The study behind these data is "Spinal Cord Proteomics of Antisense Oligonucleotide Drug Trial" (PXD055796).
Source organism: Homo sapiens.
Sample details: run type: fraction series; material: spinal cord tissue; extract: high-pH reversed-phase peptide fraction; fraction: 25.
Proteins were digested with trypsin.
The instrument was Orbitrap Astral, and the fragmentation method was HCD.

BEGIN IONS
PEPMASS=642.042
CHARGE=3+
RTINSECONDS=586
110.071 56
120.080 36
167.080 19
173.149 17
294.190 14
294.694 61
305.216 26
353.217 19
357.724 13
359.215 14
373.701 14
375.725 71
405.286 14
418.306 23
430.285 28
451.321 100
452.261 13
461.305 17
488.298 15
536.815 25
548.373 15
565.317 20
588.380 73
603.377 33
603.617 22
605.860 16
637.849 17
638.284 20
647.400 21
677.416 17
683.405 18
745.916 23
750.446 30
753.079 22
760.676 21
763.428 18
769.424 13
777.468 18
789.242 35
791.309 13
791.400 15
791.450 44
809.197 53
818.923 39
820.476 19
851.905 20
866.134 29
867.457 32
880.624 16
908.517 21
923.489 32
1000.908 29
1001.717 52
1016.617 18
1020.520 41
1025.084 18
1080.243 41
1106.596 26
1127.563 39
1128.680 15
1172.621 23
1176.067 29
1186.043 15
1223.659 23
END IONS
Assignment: [TMTpro]-LANFASLSDLHK[TMTpro]
Match probability: 99%
Monoisotopic mass: 1923.1075 Da; Share of listed intensity explained: 29%; Bond coverage: 8 of 11; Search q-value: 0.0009; Protein match: Acyl-coenzyme A diphosphatase NUDT19 (NUDT19, A8MXV4); Residues: 267-278; Taxon: Homo sapiens; Neutral mass: 1923.104 Da; Residues the ladder does not order: A2-N3, A5-S6, S8-D9
Peak labels:
110.07 imm(H)
120.08 imm(F)
294.69 y(2)^2+
305.22 intact tag
418.31 b(1)
451.32 y(1)
452.26 y(5)^2+
588.38 y(2)
603.38 b(3)
750.45 b(4)
908.52 b(6)
1016.62 y(6)
1223.66 b(9)